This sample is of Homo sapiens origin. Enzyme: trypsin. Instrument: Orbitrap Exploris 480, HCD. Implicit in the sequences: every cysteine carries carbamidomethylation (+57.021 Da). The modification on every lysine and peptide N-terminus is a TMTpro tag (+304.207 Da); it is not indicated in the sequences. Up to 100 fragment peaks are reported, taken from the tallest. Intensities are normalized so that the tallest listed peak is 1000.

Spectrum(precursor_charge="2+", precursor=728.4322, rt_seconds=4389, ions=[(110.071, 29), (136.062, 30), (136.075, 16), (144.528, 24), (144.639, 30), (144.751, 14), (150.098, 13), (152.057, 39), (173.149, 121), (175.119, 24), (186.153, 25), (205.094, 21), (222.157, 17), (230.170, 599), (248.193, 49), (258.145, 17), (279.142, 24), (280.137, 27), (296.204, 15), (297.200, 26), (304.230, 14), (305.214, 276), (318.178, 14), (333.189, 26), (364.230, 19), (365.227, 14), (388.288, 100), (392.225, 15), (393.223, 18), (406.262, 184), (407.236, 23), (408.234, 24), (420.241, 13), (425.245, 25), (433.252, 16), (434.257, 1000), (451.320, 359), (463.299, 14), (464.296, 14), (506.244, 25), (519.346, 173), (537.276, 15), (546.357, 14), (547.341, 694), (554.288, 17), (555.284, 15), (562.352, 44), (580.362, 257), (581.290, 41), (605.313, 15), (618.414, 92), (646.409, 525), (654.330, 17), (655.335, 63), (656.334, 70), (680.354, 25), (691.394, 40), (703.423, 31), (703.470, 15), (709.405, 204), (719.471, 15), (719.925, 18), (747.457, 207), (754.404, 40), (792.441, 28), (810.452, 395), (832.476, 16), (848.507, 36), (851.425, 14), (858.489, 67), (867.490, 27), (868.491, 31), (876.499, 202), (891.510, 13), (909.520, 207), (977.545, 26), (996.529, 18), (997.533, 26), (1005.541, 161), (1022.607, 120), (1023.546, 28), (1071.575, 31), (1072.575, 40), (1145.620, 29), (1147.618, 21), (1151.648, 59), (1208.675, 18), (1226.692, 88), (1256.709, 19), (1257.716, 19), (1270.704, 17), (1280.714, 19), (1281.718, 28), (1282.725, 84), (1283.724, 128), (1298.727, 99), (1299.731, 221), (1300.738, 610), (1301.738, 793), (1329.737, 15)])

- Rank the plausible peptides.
  EIVTEEK, 99%

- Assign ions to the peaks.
  305.214 cleaved tag
406.262 a1
434.257 b1
451.320 y1
519.346 a2
547.341 b2
562.352 y2-H2O
580.362 y2
618.414 a3
646.409 b3
691.394 y3-H2O
709.405 y3
747.457 b4
792.441 y4-H2O
810.452 y4
848.507 a5
858.489 b5-H2O
876.499 b5
891.510 y5-H2O
909.520 y5
977.545 a6
1005.541 b6
1022.607 y6

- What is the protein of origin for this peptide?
  Titin (TTN, Q8WZ42), residues 10194 to 10200.

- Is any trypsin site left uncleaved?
  There are none.